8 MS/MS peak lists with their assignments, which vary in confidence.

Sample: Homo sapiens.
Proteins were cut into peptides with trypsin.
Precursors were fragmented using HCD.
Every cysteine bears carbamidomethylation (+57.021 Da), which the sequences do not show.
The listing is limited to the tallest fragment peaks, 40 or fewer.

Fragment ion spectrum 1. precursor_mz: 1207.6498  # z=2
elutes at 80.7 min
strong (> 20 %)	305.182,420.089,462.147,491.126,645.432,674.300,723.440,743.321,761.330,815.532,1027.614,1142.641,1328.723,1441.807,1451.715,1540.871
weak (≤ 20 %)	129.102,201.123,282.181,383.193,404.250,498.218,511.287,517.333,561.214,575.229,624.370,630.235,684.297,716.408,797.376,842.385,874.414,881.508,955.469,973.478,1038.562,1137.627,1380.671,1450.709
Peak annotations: y3 305.182 | y4 404.250 | y5 517.333 | y6 645.432 | y8 815.532 | y10 1027.614 | y11 1142.641 | y12 1328.723 | y13 1441.807 | y14 1540.871 | b2 201.123 | b8 761.330 | b9 874.414 | b10 973.478 | y1-18 129.102 | b3-18 282.181 | b8-18 743.321 | b10-18 955.469 | PDAV internal 383.193 | PDAVK internal 511.287 | PDAVKI internal 624.370
Ranking:
  ISVGSDSDLVIWDPDAVKIVSAK [confident]
Mass error: +4.6 ppm
Order taken from the database: I1-S2, V3-D8, P14-D15, A16-V17, S21-K23

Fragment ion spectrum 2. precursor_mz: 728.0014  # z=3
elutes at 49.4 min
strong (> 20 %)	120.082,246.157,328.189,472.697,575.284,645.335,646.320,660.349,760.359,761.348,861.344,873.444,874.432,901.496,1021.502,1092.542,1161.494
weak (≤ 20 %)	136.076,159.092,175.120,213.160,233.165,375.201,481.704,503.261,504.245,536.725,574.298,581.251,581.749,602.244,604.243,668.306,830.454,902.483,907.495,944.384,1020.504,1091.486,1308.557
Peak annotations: y1 175.120 | y2 246.157 | y3 375.201 | y4 504.245 | y5 575.284 | y6 646.320 | y7 761.348 | y8 874.432 | y9 1021.502 | y10 1092.542 | b5 604.243 | b7 861.344 | b10 1161.494 | b11 1308.557 | b8-18 944.384 | F immonium 120.082 | Y immonium 136.076
Ranking:
  MPPYDEQTQAFIDAAQ[+0.9840]EAR [confident]
Mass error: +6.4 ppm
Order taken from the database: M1-D5, E6-Q7, T8-Q9

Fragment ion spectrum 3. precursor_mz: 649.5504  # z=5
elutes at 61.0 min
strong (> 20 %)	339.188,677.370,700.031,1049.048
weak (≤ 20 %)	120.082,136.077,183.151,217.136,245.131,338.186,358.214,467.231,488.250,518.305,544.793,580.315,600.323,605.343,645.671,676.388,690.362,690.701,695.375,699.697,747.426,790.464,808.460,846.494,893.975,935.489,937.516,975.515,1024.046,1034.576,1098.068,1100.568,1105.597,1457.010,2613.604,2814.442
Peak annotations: y2 338.186 | y3 467.231 | y4 580.315 | y5 677.370 | y5^2+ 339.188 | y7 937.516 | y8 1034.576 | b9^2+ 488.250 | b10^2+ 544.793 | b16^2+ 893.975 | b17^2+ 975.515 | b18^2+ 1049.048 | b18^3+ 699.697 | b19^2+ 1105.597 | PF-28 internal 217.136 | PF internal 245.131 | FIP internal 358.214 | F immonium 120.082 | Y immonium 136.077 | b18^3+ M+1 700.031
Ranking:
  HSGLWHSGLIDKNLIDYFIPFLPLEYR [probable]
Mass error: +7.4 ppm
Order taken from the database: H1-L9, D11-D16, F21-L22, Y26-R27

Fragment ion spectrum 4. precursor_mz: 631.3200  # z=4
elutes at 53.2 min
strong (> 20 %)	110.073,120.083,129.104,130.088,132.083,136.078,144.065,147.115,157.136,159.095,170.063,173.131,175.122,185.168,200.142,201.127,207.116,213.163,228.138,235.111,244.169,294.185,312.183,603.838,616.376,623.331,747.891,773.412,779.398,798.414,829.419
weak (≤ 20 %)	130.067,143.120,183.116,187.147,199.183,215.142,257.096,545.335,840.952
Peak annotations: y1 147.115 | y4 545.335 | y5 616.376 | y21^3+ 798.414 | y1-17 130.088 | y2-17^2+ 130.067 | F immonium 120.083
Ranking:
  ENFIPTIVNFSAEEISDAIREK [possible]

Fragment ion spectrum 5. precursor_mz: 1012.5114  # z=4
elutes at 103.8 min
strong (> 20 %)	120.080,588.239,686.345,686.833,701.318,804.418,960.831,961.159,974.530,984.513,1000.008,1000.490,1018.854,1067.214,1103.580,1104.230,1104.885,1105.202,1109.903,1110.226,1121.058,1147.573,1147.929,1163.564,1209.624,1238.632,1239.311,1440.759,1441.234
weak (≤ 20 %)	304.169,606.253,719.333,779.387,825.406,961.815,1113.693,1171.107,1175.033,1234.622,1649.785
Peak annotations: y8 804.418 | y10 974.530 | y11 1103.580 | y12 1234.622 | y13^2+ 686.345 | y15^2+ 779.387 | y20^2+ 1000.008 | y22^2+ 1121.058 | y28^2+ 1440.759 | y28^3+ 960.831 | y29^3+ 984.513 | y31^3+ 1067.214 | y32^3+ 1109.903 | b6 606.253 | b7 719.333 | b6-18 588.239 | b7-18 701.318 | F immonium 120.080 | y28^3+ M+1 961.159
Ranking:
  EGFSGQIQFTAPLSDKVELGVIGDSVHMEGLPGSSTSIR as its M+1 isotope [probable]
Order taken from the database: E1-Q6, F9-T10, P12-V17, E18-L19, G20-D24, S25-V26, G30-L31, P32-R39

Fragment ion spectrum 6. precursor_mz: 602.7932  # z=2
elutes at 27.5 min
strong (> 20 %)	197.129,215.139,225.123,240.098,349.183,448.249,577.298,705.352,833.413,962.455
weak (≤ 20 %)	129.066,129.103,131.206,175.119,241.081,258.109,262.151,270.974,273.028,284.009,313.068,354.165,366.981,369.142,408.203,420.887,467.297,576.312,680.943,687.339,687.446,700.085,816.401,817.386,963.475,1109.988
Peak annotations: y1 175.119 | y2 262.151 | y3 349.183 | y4 448.249 | y5 576.312 | y6 705.352 | y7 833.413 | y8 962.455 | y6-18 687.339 | y7-18^2+ 408.203 | b2-18 225.123 | b3-18 354.165 | a2 215.139 | EQ-18 internal 240.098 | EQ internal 258.109
Ranking:
  ELEQQ[+0.9840]QVSSR [likely]
  ELEQQQ[+0.9840]VSSR [unlikely]
Same sequence; the site is what is uncertain.

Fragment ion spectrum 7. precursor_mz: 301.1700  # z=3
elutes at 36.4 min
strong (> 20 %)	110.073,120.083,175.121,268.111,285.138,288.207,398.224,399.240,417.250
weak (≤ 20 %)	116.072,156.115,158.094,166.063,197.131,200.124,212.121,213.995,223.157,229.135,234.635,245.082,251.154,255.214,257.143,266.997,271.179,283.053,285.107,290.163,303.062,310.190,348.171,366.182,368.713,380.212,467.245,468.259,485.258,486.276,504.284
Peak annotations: y1 175.121 | y2 288.207 | y3 417.250 | y4 504.284 | b2 285.138 | b3 398.224 | b4 485.258 | y1-17 158.094 | y2-17 271.179 | y3-18 399.240 | y3-18^2+ 200.124 | y4-18 486.276 | y6-18^2+ 368.713 | b3-18 380.212 | b4-18 467.245 | a2 257.143 | HL-28 internal 223.157 | HL internal 251.154 | H immonium 110.073 | F immonium 120.083
Ranking:
  FHLSEIR [confident]
Mass error: +7.1 ppm
Order taken from the database: F1-H2

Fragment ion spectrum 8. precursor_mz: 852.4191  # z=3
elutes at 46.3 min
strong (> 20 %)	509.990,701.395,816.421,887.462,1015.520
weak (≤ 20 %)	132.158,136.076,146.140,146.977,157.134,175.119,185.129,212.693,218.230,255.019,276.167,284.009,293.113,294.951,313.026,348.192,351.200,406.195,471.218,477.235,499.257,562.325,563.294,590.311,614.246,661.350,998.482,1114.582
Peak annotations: y1 175.119 | y2 276.167 | y6 701.395 | y6^2+ 351.200 | y7 816.421 | y8 887.462 | y9 1015.520 | y10 1114.582 | b2 185.129 | b3 348.192 | b4 477.235 | b5 590.311 | b6 661.350 | y9-17 998.482 | y9-18^2+ 499.257 | a2 157.134 | a5 562.325 | YE internal 293.113 | LYE internal 406.195 | Y immonium 136.076
Ranking:
  ALYELAGGTNFSDTVQADPQTVTR as its M+1 isotope [probable]
Order taken from the database: A1-L2, G7-T14, P19-V22